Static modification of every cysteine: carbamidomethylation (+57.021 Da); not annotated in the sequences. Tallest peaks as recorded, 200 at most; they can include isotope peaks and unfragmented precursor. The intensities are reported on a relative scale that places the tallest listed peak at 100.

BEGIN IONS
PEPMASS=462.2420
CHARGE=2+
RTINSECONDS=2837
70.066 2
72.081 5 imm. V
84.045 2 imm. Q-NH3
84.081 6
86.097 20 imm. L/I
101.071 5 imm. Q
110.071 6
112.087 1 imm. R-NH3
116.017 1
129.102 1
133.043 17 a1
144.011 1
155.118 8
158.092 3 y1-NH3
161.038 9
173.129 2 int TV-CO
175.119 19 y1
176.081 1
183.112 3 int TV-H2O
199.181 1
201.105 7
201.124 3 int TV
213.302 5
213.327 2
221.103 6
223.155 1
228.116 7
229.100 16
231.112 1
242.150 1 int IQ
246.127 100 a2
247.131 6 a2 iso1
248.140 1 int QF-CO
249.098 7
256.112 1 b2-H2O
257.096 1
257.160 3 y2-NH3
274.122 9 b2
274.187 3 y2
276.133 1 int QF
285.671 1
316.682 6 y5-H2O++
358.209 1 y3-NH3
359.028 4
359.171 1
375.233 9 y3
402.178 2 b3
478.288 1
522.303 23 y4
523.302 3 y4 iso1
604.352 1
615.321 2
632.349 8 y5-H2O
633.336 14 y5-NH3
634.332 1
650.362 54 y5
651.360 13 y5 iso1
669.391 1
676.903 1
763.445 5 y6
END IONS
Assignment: CIQFTVR (prob. 99%)
Mods: only the fixed ones; Mass error: -0.0 ppm; Matched intensity: 77%; Cleavages seen: 6 of 6; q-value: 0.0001

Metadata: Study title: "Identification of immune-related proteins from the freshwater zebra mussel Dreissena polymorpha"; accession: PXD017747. Sample from Dreissena polymorpha. Cleaved with trypsin. Instrument used: Q Exactive HF.